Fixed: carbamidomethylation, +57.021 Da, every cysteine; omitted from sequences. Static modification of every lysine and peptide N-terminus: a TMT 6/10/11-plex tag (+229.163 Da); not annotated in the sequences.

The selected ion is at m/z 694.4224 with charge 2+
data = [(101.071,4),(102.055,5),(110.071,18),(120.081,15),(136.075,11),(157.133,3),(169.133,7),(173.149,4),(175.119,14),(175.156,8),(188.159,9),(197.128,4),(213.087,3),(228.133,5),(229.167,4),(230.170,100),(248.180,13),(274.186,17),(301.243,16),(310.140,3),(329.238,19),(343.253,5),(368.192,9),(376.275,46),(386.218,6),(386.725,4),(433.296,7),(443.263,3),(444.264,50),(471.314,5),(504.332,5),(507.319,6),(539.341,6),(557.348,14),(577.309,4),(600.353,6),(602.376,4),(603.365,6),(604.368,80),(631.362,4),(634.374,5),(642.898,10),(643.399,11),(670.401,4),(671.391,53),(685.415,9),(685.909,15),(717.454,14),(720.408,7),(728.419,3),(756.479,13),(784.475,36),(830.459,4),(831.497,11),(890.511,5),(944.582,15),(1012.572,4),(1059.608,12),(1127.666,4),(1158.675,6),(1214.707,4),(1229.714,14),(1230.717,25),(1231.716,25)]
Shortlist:
1. VDLNLPMK (very strong)
Modifications: only the fixed ones
Molecular formula: C57[13C]8H112N12[15N]2O16S
Calculated monoisotopic mass: 1386.8311 Da
Matched intensity: 62%
Bonds covered: 7 of 7
From protein: Phosphoglycerate kinase (pgk, A0A3T1CIA2)
Position in protein: 22-29
Protein's organism: Qipengyuania flava
Neutral mass: 1386.830 Da
Order taken from the database: none
Peak annotations: internal-LN 228.13, intact tag 230.17, a1 301.24, b1 329.24, y1 376.28, b2 444.26, y2 507.32, b3-H2O 539.34, b3 557.35, y3 604.37, a4 643.40, b4 671.39, p-H2O++ 685.42, p-NH3++ 685.91, y4 717.45, a5 756.48, b5 784.48, y5 831.50, y6 944.58, b7 1012.57, y7 1059.61

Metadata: Sampled organism(s): Qipengyuania flava. The sample: strain: 21-3; genome: CP032228; material: cells; genotype: wild type; medium: 2216E marine broth in artificial seawater. Digestion was done with trypsin. Instrument: Q Exactive Plus, HCD.